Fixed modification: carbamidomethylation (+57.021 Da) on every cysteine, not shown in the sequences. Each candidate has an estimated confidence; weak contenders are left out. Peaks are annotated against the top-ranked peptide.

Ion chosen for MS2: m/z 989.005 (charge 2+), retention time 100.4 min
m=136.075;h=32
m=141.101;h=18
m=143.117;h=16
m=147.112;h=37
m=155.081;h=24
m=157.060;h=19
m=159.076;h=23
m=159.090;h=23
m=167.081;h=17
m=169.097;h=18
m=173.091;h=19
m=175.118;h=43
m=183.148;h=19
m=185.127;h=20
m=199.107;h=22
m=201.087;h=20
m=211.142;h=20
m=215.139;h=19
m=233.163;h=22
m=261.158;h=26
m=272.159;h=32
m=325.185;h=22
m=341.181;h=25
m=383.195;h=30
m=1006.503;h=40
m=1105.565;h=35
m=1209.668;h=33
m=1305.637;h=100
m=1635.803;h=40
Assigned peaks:
| m/z | ion |
|---|---|
| 147.112 | y1 |
| 159.076 | b2 |
| 272.159 | b3 |
| 325.185 | b4-H2O |
| 1006.503 | y9 |
| 1105.565 | y10 |
| 1305.637 | y12 |
Hits:
1. SAIASLEAEVETTQATLDK [very likely, 90%]
Intensity explained: 35%

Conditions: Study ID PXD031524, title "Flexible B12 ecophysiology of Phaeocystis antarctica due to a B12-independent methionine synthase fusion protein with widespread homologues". Sample from Phaeocystis antarctica. Proteins were proteolysed with trypsin. MS instrument: Q Exactive.